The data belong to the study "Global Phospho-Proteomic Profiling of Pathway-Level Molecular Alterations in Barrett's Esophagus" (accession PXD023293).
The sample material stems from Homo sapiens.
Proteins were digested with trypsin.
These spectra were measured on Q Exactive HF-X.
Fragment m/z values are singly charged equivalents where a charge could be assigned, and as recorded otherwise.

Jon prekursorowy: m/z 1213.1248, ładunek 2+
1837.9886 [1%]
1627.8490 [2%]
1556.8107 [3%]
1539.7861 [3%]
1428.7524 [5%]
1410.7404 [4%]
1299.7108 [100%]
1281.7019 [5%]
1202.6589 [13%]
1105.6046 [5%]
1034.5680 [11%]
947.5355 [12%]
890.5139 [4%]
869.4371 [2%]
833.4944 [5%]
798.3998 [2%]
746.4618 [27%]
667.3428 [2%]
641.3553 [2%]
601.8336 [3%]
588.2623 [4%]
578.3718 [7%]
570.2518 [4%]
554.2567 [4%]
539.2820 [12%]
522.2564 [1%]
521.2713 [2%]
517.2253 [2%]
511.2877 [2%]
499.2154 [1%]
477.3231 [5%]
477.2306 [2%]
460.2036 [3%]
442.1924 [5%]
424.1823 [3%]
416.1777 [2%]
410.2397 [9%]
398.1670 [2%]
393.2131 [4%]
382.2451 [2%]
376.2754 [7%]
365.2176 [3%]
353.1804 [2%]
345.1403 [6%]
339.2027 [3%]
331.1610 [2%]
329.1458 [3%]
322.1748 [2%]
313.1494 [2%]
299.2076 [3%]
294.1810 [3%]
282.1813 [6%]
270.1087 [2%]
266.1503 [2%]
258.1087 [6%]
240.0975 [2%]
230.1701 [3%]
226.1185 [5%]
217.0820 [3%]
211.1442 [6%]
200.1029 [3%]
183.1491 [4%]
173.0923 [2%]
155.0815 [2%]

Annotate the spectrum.
376.28  y1 +K(+229.16)
477.32  y2 +T
578.37  y3 +T
746.46  y5 +PA
833.49  y6 +S
890.51  y7 +G
947.54  y8 +G
1034.57  y9 +S
1105.60  y10 +A
1202.66  y11 +P
601.83  y11++
1299.71  y12 +P
1428.75  y13 +E
1556.81  y14 +Q
1627.85  y15 +A
1837.99  y17 +PL
173.09  b2 +AT
331.16  b4 +AS
460.20  b5 +E
588.26  b6 +Q
798.40  b8 +PL
869.44  b9 +A
1281.70  y12-H2O
641.36  y12-H2O++
1410.74  y13-H2O
1539.79  y14-NH3
155.08  b2-H2O
226.12  b3-H2O
313.15  b4-H2O
442.19  b5-H2O
570.25  b6-H2O
183.15  int. PL-CO
200.10  int. AQ
211.14  int. PL
217.08  int. SE
240.10  int. EQ-H2O
258.11  int. EQ
266.15  int. PPA
282.18  int. PLA
329.15  int. AQE
339.20  int. QPL
345.14  int. SEQ
353.18  int. PPAS
410.24  int. QPLA
416.18  int. ASEQ
539.28  int. PLAQE
230.17  whole tag

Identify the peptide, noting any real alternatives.
1. ATASEQPLAQEPPASGGSPATTK(+229.16) (confidence 99%)